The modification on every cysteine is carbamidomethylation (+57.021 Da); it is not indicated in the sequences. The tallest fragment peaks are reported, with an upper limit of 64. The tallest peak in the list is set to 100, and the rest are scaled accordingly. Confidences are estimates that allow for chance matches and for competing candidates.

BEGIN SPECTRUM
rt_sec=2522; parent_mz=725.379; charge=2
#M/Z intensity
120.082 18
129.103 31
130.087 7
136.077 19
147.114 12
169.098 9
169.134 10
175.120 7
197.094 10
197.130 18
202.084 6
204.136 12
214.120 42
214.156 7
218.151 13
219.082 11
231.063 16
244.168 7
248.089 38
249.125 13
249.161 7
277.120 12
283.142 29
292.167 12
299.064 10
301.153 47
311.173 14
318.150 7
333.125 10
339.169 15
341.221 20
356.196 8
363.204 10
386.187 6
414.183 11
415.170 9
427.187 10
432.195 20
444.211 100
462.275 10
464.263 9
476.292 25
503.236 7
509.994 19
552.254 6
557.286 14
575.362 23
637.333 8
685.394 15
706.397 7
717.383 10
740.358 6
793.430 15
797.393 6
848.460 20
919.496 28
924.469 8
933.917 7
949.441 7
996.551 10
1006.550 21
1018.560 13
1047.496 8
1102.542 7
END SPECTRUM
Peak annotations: y4 at 444.211; b3 at 301.153; b2 at 214.120; y2 at 248.089; b3-H2O at 283.142; y8 at 919.496; internal-AYKI at 476.292; b9 at 1006.550; b4 at 432.195; y7 at 848.460; Imm-Y at 136.077; internal-PV at 197.130; y2-NH3 at 231.063; y6 at 685.394; internal-PVN at 311.173; y9 at 1018.560; internal-YK at 292.167; internal-SM at 219.082; b4-H2O at 414.183; internal-NSM at 333.125; internal-PV-CO at 169.134; internal-AYK at 363.204; y4-NH3 at 427.187; internal-VAYK at 462.275; b2-NH3 at 197.094; b4-NH3 at 415.170; internal-SMV at 318.150; internal-NS at 202.084
Interpretation: VNSMVAYKIPVND (confidence 0.99)
Modifications: none
Theoretical neutral mass: 1448.7334 Da
Intensity explained: 60%
From protein: Mitotic spindle assembly checkpoint protein MAD2A (MAD2L1, Q13257)
Location: 193-205
Organism: Homo sapiens
Neutral mass: 1448.743 Da

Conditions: The sample was obtained from Homo sapiens. Fragmentation was done with HCD.